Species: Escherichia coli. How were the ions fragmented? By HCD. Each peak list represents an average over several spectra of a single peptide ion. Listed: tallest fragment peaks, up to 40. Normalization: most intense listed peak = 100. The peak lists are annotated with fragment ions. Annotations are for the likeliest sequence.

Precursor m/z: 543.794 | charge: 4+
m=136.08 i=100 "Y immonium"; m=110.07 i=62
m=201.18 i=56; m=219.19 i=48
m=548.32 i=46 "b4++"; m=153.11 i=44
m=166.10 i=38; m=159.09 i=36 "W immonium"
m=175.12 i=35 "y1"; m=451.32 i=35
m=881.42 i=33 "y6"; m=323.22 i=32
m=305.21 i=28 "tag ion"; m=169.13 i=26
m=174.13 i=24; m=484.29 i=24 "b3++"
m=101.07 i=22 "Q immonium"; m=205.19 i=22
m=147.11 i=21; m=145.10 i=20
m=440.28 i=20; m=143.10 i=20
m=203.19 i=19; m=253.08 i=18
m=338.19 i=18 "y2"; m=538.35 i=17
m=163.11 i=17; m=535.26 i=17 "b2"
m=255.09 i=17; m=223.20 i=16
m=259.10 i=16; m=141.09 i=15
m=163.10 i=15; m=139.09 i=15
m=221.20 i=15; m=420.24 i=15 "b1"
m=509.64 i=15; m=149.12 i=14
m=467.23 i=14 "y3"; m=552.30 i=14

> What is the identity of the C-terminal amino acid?
Arginine, written R.

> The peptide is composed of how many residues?
The peptide is 12 residues long.

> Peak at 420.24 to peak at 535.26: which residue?
Gap: 115.02 | Match: aspartate (D) | Residue mass: 115.03

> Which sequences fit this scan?
  (itraq8)-DDK(itraq8)QPVWLDEYR (almost certain)

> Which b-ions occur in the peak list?
b1, b2, b3 and b4.

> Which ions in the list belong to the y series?
y1, y2, y3 and y6.

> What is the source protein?
NADH-quinone oxidoreductase subunit F (nuoF, P31979), residues 19 to 30.

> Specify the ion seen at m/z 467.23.
m/z 467.23 is assigned as y3, that is, the last 3 residues (EYR), charge 1+.